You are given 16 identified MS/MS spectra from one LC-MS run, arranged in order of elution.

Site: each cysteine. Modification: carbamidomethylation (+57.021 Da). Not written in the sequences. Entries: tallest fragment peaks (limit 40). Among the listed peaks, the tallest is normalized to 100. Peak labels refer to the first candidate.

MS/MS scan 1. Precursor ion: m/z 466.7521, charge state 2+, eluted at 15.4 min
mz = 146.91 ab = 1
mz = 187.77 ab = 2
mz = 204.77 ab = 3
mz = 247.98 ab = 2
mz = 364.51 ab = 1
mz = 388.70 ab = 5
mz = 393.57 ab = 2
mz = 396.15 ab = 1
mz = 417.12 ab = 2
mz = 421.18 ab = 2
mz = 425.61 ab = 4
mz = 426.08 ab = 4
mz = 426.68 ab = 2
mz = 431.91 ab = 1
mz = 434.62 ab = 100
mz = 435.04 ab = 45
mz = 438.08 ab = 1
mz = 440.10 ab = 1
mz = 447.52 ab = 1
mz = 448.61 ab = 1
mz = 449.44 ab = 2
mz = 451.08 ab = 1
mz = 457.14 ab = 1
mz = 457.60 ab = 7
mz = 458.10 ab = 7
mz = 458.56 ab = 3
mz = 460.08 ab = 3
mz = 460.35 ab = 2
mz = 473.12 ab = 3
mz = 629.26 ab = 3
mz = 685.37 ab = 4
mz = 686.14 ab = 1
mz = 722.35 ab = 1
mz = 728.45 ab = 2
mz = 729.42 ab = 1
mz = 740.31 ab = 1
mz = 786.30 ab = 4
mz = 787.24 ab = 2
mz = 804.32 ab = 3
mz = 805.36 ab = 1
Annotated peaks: y_4 473.12, y_5 +R 629.26, y_6 +V 728.45, b_2 +GM[Oxidation] 204.77, b_4 +VR 460.08, b_6 +PQ 685.37, b_7 +T 786.30, p-H2O^2+ 457.60, y_6 isotope 729.42, b_7 isotope 787.24
Matches:
- GM[Oxidation]VRPQTK (90%)
PTMs: oxidation on M2
Molecular formula: C38H69N13O12S
Theoretical neutral mass: 931.4909 Da
Measured neutral mass: 931.490 Da

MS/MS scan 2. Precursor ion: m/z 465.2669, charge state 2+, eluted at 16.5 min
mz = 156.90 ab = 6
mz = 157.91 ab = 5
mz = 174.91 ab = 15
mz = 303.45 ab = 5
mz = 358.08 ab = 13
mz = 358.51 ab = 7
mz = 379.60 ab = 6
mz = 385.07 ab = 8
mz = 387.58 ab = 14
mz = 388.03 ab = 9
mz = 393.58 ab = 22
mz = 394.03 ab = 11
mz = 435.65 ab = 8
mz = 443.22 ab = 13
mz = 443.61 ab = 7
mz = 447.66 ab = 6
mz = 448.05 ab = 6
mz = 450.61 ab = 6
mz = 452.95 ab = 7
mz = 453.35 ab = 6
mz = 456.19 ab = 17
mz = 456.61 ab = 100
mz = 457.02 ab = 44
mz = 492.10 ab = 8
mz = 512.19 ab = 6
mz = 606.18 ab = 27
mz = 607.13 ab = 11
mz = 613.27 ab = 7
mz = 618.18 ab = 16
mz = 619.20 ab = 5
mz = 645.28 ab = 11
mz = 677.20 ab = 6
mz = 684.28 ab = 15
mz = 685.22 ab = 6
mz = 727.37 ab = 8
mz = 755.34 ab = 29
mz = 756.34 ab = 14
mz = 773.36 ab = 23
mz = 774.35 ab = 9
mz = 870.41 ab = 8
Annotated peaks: y_1 +R 174.91, y_6 645.28, y_7 +Q 773.36, b_4 512.19, b_5 +T 613.27, b_6 +A 684.28, b_7 +A 755.34, a_7 727.37, p-H2O^2+ 456.61, p-NH3^2+ 457.02, b_6 isotope 685.22, y_7 isotope 774.35
Matches:
- RQNLTAAR (99%)
PTMs: none
Molecular formula: C37H68N16O12
Theoretical neutral mass: 928.5203 Da
Measured neutral mass: 928.519 Da

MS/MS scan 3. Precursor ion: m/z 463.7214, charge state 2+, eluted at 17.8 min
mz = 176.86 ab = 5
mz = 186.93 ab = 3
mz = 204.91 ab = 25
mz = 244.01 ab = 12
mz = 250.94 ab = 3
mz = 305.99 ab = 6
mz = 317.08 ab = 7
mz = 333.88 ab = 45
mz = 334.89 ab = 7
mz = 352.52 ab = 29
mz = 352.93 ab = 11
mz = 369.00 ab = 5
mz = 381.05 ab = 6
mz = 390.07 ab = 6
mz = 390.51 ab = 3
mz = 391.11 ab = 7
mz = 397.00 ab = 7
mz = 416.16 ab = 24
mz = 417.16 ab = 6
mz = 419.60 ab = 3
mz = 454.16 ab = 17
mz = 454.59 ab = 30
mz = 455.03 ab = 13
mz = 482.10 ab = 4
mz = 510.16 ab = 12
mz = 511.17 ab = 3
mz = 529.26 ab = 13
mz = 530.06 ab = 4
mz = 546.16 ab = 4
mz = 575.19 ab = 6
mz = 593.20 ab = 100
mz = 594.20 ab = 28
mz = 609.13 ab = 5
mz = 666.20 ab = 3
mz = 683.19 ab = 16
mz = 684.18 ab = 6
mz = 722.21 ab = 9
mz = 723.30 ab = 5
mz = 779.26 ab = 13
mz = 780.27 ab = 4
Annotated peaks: y_2 +PK 244.01, y_5 +PDH 593.20, y_6 +E 722.21, y_7 +G 779.26, y_7^2+ 390.07, b_2 +FG 204.91, b_3 +E 333.88, b_5 +PD 546.16, b_6 +H 683.19, b_7 +P 780.27, y_5-H2O 575.19, y_6-H2O^2+ 352.52, b_2-H2O 186.93, a_3 305.99, p-H2O^2+ 454.59, y_5 isotope 594.20, b_6 isotope 684.18, y_6 isotope 723.30
Matches:
- FGEPDHPK (99%)
PTMs: none
Molecular formula: C42H59N11O13
Theoretical neutral mass: 925.4294 Da
Measured neutral mass: 925.428 Da

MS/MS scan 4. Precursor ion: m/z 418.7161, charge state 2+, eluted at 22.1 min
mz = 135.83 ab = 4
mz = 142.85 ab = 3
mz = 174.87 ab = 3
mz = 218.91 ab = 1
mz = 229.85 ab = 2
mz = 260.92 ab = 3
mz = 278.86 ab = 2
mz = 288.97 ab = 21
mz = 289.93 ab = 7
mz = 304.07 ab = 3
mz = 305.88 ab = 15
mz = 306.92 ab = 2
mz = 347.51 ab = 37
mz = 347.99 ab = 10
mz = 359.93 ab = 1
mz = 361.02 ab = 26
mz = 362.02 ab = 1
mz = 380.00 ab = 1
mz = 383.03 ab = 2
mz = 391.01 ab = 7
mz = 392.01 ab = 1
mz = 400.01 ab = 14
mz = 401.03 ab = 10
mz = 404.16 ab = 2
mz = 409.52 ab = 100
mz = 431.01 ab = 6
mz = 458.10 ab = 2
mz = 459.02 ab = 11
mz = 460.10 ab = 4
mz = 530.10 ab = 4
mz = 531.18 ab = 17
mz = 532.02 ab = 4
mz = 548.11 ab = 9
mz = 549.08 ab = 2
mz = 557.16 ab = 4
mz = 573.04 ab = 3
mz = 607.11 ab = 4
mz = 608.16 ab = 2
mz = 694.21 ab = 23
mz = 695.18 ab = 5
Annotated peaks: y_1 +R 174.87, y_3 +GG 288.97, y_5 +LE 531.18, y_6 +Y 694.21, y_6^2+ 347.51, y_7^2+ +A 383.03, b_2 +AA 142.85, b_3 +Y 305.88, b_5 +LE 548.11, y_4-H2O 400.01, b_5-H2O 530.10, a_4 391.01, p-H2O^2+ 409.52, Y immonium 135.83, y_5 isotope 532.02, b_5 isotope 549.08, y_6 isotope 695.18
Matches:
- AAYLEGGR (95%)
PTMs: none
Molecular formula: C36H57N11O12
Theoretical neutral mass: 835.4188 Da
Measured neutral mass: 835.418 Da

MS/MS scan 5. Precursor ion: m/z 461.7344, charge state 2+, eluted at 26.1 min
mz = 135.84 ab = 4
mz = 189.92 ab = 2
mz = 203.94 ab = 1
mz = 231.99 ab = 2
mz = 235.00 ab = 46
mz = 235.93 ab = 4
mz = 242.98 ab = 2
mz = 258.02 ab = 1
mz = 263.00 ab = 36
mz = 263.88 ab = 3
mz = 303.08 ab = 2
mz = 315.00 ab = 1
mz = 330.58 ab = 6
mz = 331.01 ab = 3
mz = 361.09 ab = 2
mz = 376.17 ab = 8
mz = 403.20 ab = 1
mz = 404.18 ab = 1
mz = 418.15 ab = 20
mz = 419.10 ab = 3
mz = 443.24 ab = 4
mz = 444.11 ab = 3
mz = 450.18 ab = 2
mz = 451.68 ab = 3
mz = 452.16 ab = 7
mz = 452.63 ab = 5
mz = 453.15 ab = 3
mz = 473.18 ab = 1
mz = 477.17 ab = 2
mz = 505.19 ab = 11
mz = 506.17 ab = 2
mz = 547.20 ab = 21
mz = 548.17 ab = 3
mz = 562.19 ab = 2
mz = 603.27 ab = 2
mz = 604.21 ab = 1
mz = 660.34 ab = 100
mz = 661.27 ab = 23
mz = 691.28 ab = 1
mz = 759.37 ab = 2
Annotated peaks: y_2 +GR 231.99, y_3 +E 361.09, y_4 +G 418.15, y_5 +E 547.20, y_6 +L 660.34, y_6^2+ 330.58, y_7 +V 759.37, b_2 +YV 263.00, b_3 +L 376.17, b_4 +E 505.19, b_5 +G 562.19, b_6 +E 691.28, a_2 235.00, a_4 477.17, p-H2O^2+ 452.63, y_4 isotope 419.10, b_4 isotope 506.17, y_5 isotope 548.17, y_6 isotope 661.27
Matches:
- YVLEGEGR (99%)
PTMs: none
Molecular formula: C40H63N11O14
Theoretical neutral mass: 921.4556 Da
Measured neutral mass: 921.454 Da

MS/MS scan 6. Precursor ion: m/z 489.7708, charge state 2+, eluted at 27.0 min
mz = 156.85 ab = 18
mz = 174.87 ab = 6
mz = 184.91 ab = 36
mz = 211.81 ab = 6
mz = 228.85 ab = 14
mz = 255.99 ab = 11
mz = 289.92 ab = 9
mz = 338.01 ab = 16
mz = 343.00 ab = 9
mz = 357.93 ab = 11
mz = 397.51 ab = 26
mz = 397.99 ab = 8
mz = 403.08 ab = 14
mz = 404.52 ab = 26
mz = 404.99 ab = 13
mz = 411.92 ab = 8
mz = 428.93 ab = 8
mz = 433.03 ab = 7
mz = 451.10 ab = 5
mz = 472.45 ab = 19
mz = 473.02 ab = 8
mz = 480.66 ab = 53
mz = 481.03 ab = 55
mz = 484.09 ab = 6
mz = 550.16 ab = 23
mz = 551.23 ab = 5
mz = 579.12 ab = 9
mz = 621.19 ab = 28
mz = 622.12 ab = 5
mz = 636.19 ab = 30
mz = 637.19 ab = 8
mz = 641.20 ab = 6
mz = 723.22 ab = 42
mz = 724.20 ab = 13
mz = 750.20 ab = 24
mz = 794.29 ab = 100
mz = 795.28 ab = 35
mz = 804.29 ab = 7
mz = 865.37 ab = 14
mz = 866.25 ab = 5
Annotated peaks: y_1 +R 174.87, y_2 +Y 338.01, y_3 +L 451.10, y_4 +Q 579.12, y_4^2+ 289.92, y_5 +G 636.19, y_6 +S 723.22, y_7 +A 794.29, y_7^2+ 397.51, y_8 +A 865.37, b_2 +IA 184.91, b_3 +A 255.99, b_4 +S 343.00, b_7 +GQL 641.20, b_8 +Y 804.29, y_1-H2O or a_2 156.85, p-H2O^2+ 481.03, y_5 isotope 637.19, y_6 isotope 724.20, y_7 isotope 795.28, y_8 isotope 866.25
Matches:
- IAASGQLYR (99%)
PTMs: none
Molecular formula: C43H71N13O13
Theoretical neutral mass: 977.5294 Da
Measured neutral mass: 977.527 Da

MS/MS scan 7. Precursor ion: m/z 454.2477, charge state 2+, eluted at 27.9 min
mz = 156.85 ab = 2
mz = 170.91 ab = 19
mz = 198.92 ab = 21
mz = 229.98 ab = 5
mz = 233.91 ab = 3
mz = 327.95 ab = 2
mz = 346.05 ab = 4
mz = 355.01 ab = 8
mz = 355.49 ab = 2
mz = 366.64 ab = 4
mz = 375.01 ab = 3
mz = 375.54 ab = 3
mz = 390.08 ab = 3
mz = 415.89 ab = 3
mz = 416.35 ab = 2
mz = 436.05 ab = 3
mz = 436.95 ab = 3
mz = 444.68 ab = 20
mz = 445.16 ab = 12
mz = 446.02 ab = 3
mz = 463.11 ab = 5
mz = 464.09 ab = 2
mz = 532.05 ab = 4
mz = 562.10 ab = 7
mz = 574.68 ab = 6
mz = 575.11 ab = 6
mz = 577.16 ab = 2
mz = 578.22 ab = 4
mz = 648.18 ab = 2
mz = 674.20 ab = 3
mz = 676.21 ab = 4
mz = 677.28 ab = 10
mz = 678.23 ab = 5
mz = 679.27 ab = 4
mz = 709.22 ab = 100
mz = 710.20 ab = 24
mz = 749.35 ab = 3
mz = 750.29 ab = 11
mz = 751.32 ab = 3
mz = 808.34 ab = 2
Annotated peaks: y_2 +SK 233.91, y_4 +ND 463.11, y_5 +V 562.10, y_6 +F 709.22, y_6^2+ 355.01, y_7 +V 808.34, b_2 +VV 198.92, b_3 +F 346.05, b_6 +VND 674.20, a_2 170.91, y_6 isotope 710.20
Matches:
- VVFVNDSK (99%)
PTMs: none
Molecular formula: C41H66N10O13
Theoretical neutral mass: 906.4811 Da
Measured neutral mass: 906.481 Da

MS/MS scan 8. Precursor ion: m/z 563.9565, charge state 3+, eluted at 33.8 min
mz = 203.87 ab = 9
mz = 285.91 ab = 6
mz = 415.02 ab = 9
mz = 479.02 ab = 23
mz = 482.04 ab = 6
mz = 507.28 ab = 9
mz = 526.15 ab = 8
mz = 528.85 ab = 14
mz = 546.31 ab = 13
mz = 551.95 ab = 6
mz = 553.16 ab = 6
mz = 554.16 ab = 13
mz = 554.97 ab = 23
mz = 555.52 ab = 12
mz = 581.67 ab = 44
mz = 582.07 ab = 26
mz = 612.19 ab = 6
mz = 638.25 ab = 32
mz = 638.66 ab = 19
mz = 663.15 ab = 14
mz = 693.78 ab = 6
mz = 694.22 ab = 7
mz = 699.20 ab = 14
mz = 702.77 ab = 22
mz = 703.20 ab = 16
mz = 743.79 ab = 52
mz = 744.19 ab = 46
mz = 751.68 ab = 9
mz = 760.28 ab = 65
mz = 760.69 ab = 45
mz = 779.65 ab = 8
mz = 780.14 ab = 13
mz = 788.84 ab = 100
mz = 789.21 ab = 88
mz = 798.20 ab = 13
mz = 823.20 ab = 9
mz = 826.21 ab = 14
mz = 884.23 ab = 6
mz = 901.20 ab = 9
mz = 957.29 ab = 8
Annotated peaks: y_2 +GK 203.87, y_5 +HVD 554.97, y_6 +G 612.19, y_7 +S 699.20, y_8 +V 798.20, y_12^2+ 581.67, y_13^2+ +L 638.25, y_14^2+ +E 702.77, y_15^2+ +D 760.28, y_15^3+ 507.28, y_16^2+ +G 788.84, y_16^3+ 526.15, b_3 +IGD 285.91, b_4 +E 415.02, b_15^2+ 743.79, y_14-H2O^2+ 693.78, y_16-H2O^2+ 779.65
Matches:
- IGDELGGHIVSGHVDGK (99%)
PTMs: none
Molecular formula: C72H116N22O25
Theoretical neutral mass: 1688.8482 Da
Measured neutral mass: 1688.848 Da

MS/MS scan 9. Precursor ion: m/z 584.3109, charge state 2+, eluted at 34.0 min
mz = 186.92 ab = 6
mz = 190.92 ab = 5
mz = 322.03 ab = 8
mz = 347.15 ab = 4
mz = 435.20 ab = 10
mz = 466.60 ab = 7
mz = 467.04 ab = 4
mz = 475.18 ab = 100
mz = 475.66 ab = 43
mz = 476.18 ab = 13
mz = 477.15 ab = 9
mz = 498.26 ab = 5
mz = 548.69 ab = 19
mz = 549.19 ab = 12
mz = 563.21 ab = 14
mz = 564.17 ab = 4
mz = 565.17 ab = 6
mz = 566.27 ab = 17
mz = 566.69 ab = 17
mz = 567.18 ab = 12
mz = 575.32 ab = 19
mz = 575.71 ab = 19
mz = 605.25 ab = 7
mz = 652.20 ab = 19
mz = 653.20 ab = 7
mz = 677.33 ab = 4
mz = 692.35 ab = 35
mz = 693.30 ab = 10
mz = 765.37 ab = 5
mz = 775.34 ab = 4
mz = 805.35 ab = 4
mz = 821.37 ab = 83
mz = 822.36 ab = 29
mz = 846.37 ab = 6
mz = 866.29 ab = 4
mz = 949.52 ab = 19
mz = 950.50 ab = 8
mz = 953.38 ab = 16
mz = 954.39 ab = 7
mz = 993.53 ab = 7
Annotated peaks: y_2 +FR 322.03, y_3 +I 435.20, y_4 +Q 563.21, y_5 +E 692.35, y_6 +E 821.37, y_7 +K 949.52, y_7^2+ 475.18, y_8^2+ +F 548.69, b_3 +AFK 347.15, b_5 +EE 605.25, b_7 +QI 846.37, b_8 +F 993.53, p-H2O^2+ 575.32, y_4 isotope 564.17, y_5 isotope 693.30, y_6 isotope 822.36, y_7 isotope 950.50
Matches:
- AFKEEQIFR (99%)
PTMs: none
Molecular formula: C54H82N14O15
Theoretical neutral mass: 1166.6084 Da
Measured neutral mass: 1166.607 Da

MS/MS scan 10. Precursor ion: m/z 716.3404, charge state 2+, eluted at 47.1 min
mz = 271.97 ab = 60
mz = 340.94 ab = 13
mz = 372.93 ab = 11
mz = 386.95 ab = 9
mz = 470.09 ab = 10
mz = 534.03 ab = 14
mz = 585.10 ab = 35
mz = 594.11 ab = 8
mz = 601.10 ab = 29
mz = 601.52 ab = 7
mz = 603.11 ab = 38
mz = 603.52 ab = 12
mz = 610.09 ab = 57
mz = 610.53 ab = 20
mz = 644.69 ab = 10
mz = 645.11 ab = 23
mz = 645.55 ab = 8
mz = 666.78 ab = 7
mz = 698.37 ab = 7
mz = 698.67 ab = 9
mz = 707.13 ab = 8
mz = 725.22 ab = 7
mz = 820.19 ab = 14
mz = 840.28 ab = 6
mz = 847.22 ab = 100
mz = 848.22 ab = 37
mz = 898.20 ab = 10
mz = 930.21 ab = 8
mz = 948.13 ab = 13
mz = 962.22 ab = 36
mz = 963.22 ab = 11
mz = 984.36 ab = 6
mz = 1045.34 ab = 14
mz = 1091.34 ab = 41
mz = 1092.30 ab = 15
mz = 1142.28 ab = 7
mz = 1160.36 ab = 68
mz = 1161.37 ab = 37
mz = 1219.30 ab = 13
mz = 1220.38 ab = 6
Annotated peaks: y_2 +PR 271.97, y_3 +D 386.95, y_4 +F 534.03, y_7 +PSE 847.22, y_8 +D 962.22, y_9 +E 1091.34, y_10 +Q 1219.30, y_10^2+ 610.09, y_11^2+ +L 666.78, b_3 +VLQ 340.94, b_4 +E 470.09, b_5 +D 585.10, b_8 +PSE 898.20, b_9 +F 1045.34, b_10 +D 1160.36, y_5-H2O 645.11, y_10-H2O^2+ 601.10, b_10-H2O 1142.28, p-H2O^2+ 707.13, y_7 isotope 848.22, y_8 isotope 963.22, y_9 isotope 1092.30, b_10 isotope 1161.37, y_10 isotope 1220.38
Matches:
- VLQEDPSEFDPR (99%)
PTMs: none
Molecular formula: C62H94N16O23
Theoretical neutral mass: 1430.6678 Da
Measured neutral mass: 1430.666 Da

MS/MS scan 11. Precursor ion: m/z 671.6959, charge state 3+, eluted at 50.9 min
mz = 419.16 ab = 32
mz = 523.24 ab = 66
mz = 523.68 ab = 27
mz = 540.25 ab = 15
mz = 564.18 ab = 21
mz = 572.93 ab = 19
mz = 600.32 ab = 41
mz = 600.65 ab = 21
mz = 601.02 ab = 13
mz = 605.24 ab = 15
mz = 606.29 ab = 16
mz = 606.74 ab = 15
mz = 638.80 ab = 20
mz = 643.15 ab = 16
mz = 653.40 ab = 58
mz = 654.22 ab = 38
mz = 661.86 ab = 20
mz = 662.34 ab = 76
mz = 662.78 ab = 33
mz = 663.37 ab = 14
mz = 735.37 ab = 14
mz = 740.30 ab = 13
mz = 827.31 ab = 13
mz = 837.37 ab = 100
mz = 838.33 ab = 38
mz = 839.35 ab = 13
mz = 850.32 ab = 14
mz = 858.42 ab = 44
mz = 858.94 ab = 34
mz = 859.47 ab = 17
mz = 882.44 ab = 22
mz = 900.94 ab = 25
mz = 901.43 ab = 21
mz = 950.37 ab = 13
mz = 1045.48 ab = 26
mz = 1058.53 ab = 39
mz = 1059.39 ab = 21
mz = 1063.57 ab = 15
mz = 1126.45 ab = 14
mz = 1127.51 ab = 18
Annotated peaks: y_4 419.16, y_6 +HS 643.15, y_7 +P 740.30, y_8 +P 837.37, y_9 +L 950.37, y_17^2+ 858.42, y_17^3+ 572.93, y_19^3+ +PT 638.80, b_8 735.37, b_11 +NLT 1063.57, b_11-H2O^2+ 523.24, y_8 isotope 838.33
Matches:
- VPTPSGPVNLTLPPHSNTGK (90%)
PTMs: none
Molecular formula: C89H145N25O28
Theoretical neutral mass: 2012.0691 Da
Measured neutral mass: 2012.066 Da

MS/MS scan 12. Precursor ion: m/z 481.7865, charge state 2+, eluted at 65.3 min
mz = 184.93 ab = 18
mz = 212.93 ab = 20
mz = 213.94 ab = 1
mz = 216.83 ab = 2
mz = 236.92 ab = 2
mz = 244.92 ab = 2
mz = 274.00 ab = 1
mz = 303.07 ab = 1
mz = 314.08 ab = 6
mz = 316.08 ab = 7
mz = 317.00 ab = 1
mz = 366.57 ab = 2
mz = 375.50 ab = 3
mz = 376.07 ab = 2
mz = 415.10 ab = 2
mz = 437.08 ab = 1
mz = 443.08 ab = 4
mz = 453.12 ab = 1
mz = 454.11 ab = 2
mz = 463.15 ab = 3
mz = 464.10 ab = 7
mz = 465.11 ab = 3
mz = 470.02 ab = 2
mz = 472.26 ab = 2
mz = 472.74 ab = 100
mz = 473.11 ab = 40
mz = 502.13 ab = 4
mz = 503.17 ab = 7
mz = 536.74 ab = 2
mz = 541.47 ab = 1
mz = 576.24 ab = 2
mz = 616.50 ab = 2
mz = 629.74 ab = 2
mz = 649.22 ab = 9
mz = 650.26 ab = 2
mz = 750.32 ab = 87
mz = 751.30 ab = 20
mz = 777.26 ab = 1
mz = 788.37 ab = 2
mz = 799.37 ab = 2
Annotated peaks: y_4 502.13, y_5 +F 649.22, y_6 +T 750.32, y_6^2+ 375.50, b_2 +IV 212.93, b_3 +T 314.08, b_7 788.37, y_5-H2O^2+ 316.08, y_6-H2O^2+ 366.57, b_4-H2O 443.08, a_2 184.93, p-H2O^2+ 472.74, y_5 isotope 650.26, y_6 isotope 751.30
Matches:
- IVTFDLVR (99%)
PTMs: none
Molecular formula: C45H75N11O12
Theoretical neutral mass: 961.5597 Da
Measured neutral mass: 961.558 Da

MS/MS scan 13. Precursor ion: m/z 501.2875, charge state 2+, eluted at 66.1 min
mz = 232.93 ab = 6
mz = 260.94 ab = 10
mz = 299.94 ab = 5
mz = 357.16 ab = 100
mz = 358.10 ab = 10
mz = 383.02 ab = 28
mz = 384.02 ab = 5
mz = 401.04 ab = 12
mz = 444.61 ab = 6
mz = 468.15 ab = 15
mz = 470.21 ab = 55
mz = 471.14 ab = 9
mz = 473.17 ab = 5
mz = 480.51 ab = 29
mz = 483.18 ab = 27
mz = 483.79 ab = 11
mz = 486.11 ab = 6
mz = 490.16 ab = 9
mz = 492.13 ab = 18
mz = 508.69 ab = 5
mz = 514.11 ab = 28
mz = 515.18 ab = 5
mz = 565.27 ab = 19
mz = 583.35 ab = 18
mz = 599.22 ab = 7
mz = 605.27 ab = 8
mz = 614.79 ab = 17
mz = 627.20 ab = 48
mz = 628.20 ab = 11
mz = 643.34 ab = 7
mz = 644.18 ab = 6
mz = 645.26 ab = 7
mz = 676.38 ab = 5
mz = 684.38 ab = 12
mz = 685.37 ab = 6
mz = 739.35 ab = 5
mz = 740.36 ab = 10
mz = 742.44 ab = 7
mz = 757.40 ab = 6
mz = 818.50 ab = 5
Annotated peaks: y_3 +PLK 357.16, y_4 +I 470.21, y_5 +L 583.35, y_6 +T 684.38, b_6 645.26, b_7 +P 742.44, b_3-H2O 299.94, b_4-H2O 401.04, b_5-H2O 514.11, b_6-H2O 627.20, p-H2O^2+ 492.13, y_3 isotope 358.10, y_4 isotope 471.14, b_6-H2O isotope 628.20, y_6 isotope 685.37
Matches:
- EGMTLIPLK (99%)
PTMs: none
Molecular formula: C45H80N10O13S
Theoretical neutral mass: 1000.5627 Da
Measured neutral mass: 1000.560 Da

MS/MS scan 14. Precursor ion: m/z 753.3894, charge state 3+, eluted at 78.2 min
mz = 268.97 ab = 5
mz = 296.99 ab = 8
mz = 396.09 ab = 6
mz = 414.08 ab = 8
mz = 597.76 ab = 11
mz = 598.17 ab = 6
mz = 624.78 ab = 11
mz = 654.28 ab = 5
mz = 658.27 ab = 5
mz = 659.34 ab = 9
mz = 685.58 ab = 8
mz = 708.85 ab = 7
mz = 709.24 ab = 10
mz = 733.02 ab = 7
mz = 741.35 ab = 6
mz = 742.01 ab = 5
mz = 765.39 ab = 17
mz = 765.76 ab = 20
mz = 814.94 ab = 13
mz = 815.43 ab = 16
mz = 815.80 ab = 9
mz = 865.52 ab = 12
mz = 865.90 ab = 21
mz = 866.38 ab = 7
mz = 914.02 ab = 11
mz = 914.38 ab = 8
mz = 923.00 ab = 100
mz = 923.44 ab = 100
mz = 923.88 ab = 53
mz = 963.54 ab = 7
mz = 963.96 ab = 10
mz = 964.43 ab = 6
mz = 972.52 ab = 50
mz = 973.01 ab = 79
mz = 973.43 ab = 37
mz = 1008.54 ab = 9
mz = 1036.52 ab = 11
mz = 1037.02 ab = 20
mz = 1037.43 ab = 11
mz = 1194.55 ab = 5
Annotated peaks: y_12^2+ 658.27, y_13^2+ +T 709.24, y_14^2+ +I 765.76, y_15^2+ +V 815.43, y_16^2+ +T 865.90, y_17^2+ +D 923.44, y_18^2+ +V 973.01, y_19^2+ +A 1008.54, y_20^2+ +G 1037.02, b_5 414.08, y_17-H2O^2+ 914.02, y_18-H2O^2+ 963.54, b_4-H2O 296.99, b_5-H2O 396.09
Matches:
- ADGAVDTVITNAVIVDHSGIYK (90%)
PTMs: none
Molecular formula: C99H160N26O34
Theoretical neutral mass: 2257.1590 Da
Measured neutral mass: 2257.146 Da

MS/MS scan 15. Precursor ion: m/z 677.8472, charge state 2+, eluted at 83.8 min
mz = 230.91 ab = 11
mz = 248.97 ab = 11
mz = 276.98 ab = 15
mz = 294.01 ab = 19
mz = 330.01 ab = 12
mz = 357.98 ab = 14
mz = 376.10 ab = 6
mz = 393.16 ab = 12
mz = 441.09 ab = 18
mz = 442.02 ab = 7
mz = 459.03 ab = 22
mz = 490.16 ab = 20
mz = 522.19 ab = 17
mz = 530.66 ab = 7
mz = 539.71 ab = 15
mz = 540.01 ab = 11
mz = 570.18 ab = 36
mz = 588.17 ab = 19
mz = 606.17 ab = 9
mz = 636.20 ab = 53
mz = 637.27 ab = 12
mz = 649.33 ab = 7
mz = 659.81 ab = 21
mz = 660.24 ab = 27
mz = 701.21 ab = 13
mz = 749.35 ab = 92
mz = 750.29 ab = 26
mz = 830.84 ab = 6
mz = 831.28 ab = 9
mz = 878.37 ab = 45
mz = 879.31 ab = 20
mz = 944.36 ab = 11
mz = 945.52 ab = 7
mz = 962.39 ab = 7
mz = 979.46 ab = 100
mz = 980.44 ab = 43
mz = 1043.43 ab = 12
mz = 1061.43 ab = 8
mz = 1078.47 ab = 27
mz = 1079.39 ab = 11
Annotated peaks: y_2 +FK 294.01, y_3 +V 393.16, y_4 +E 522.19, y_5 +N 636.20, y_6 +L 749.35, y_7 +E 878.37, y_8 +T 979.46, y_8^2+ 490.16, y_9 +V 1078.47, y_9^2+ 539.71, b_2 +EF 276.98, b_5 +VTE 606.17, b_9 1061.43, y_9-H2O^2+ 530.66, b_5-H2O 588.17, b_6-H2O 701.21, b_8-H2O 944.36, b_9-H2O 1043.43, a_2 248.97, y_5 isotope 637.27, y_6 isotope 750.29, y_7 isotope 879.31, b_8-H2O isotope 945.52, y_8 isotope 980.44, y_9 isotope 1079.39
Matches:
- EFVTELNEVFK (99%)
PTMs: none
Molecular formula: C63H95N13O20
Theoretical neutral mass: 1353.6816 Da
Measured neutral mass: 1353.680 Da

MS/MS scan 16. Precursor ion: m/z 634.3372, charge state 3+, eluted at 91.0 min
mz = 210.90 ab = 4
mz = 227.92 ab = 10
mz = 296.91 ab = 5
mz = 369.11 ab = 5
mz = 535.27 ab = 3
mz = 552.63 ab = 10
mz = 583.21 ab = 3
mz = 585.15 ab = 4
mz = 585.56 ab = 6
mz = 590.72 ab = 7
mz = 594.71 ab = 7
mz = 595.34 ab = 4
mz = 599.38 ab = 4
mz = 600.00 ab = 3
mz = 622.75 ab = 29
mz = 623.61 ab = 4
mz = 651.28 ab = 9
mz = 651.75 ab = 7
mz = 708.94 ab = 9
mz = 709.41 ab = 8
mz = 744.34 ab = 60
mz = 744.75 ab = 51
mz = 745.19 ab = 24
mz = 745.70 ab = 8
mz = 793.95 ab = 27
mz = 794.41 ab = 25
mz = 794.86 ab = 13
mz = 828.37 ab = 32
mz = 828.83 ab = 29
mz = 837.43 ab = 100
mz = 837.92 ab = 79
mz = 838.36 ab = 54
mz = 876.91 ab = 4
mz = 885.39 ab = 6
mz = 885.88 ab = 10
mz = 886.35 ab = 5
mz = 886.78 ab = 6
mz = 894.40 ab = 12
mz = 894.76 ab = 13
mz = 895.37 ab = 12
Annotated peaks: y_7 837.43, y_10^2+ +LTH 594.71, y_11^2+ +I 651.28, y_12^2+ +D 708.94, y_13^2+ +A 744.34, y_14^2+ +V 793.95, y_15^2+ +S 837.92, y_16^2+ +N 894.76, b_2 +LN 227.92, b_6-NH3 583.21, y_15-H2O^2+ or y_15-NH3^2+ 828.83
Matches:
- LNSVADILTHYDEIGLK (99%)
PTMs: none
Molecular formula: C85H137N21O28
Theoretical neutral mass: 1899.9942 Da
From protein: DNA ligase (ligA, A0A7Y2R5Y0)
Measured neutral mass: 1899.990 Da

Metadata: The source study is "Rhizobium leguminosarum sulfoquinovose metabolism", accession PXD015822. Material from Rhizobium cf. leguminosarum was analysed. Experimental condition: material: whole cell lysate; treatment: sulfoquinovose. Protein digestion was performed with trypsin. The fragmentation method was CID, and the measurements were made on LTQ Orbitrap Elite. Fragment tolerance: 0.5 m/z.